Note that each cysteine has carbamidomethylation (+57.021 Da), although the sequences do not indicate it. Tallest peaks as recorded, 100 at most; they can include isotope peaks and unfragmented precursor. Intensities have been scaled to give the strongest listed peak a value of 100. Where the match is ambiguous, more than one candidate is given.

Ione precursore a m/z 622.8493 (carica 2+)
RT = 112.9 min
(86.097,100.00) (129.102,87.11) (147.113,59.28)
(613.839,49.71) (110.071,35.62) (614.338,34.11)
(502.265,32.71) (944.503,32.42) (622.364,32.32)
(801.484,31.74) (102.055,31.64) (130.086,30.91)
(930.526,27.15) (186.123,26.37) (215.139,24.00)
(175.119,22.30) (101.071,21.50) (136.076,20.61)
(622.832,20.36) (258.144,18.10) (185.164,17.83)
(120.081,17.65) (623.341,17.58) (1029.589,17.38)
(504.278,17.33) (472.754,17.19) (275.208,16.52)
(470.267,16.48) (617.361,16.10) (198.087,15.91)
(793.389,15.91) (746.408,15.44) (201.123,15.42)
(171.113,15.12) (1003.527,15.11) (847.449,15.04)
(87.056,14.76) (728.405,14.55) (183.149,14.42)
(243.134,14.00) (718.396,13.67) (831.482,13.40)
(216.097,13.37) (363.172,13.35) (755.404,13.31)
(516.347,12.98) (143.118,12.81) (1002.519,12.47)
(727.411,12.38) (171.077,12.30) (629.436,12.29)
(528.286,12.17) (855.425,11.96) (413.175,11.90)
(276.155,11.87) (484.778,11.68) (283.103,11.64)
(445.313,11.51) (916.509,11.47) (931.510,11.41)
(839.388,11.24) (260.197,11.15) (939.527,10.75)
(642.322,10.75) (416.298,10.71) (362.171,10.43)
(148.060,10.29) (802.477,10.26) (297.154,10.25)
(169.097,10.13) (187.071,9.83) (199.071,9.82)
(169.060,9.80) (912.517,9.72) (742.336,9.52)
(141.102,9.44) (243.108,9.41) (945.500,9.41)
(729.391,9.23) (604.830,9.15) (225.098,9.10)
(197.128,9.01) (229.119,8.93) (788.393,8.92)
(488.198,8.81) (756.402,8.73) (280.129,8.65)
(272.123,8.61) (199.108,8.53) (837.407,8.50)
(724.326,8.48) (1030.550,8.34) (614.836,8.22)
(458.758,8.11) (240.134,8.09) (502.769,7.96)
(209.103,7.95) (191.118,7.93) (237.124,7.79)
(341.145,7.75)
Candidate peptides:
1) QSVEGDIAGLKK (99%)
Formula: C53H93N15O19; Precursor error: +5.5 ppm; Bond coverage: 8 of 11; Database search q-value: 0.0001; From protein: Keratin, type I cytoskeletal 18b (krt18b, Q6PHE4); Position in protein: 184-195; Order not fixed by the main ion series: Q1-S2, G5-D6, G9-L10
Fragment assignments: 147.11 (y1), 275.21 (y2), 445.31 (y4), 516.35 (y5), 629.44 (y6), 801.48 (y8), 930.53 (y9), 1029.59 (y10), 216.10 (b2), 129.10 (y1-H2O), 130.09 (y1-NH3), 912.52 (y9-H2O), 198.09 (b2-H2O), 199.07 (b2-NH3), 297.15 (b3-H2O), 839.39 (b9-H2O), 101.07 (a1), 613.84 (precursor-H2O++), 86.10 (imm(L/I)), 102.06 (imm(E)), 614.34 (precursor-H2O++ isotope), 614.84 (precursor-H2O++ 2nd isotope)
Likely interfering peptide: EGNPTEITVER (2+), giving 175.12 (y1), 187.07 (b2), 504.28 (y4), 617.36 (y5), 746.41 (y6), 847.45 (y7), 944.50 (y8)

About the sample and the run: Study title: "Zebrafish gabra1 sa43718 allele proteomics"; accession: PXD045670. In terms of species, the sample is from Danio rerio. The sample: material: whole brain homogenate. Protein cleavage by trypsin. Run on Q Exactive.